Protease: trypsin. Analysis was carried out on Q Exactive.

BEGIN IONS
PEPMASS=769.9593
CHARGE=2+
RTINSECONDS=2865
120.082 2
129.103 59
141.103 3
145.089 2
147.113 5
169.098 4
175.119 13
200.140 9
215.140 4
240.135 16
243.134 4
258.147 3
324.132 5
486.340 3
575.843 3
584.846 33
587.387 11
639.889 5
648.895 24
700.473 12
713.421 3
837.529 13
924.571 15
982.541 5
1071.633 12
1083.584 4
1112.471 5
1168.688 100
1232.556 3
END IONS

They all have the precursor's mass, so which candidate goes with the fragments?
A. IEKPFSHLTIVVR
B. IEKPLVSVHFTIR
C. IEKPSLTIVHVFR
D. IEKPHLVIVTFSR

A (IEKPFSHLTIVVR). The counts of b and y ions that match are 12 for A, 8 for B, 7 for C and 7 for D.

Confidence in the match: almost certain, 99%
Ions assigned: y10 = 1168.688, y10^2 = 584.846, y11^2 = 648.895, int. EK-H2O = 240.135, y8 = 924.571, y1 = 175.119, y7 = 837.529, y6 = 700.473, y9 = 1071.633, y5 = 587.387, y11-H2O^2 = 639.889, b2 = 243.134, a2 = 215.140, int. EK = 258.147, y10-H2O^2 = 575.843, y4 = 486.340, y12^2 = 713.421, F immonium = 120.082